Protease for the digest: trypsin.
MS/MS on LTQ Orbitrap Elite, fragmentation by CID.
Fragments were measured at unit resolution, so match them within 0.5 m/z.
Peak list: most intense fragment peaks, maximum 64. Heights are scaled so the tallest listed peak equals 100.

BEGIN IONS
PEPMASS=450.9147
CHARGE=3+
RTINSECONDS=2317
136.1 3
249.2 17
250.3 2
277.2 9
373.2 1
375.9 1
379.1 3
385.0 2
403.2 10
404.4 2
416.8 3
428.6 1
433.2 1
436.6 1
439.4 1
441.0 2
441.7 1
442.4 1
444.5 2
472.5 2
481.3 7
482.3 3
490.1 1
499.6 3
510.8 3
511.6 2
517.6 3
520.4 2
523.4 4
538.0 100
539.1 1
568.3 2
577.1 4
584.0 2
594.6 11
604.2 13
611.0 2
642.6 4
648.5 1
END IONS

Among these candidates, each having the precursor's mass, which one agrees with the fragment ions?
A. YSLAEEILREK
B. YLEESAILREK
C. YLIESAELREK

C. A count of matched b and y ions gives 2 for A, 3 for B and 6 for C.

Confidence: almost certain, 99%
Fragment ions:
538.0	y9(2+)
249.2	a2 or y6(3+)
594.6	y10(2+)
277.2	b2
481.3	y8(2+)
416.8	y7(2+)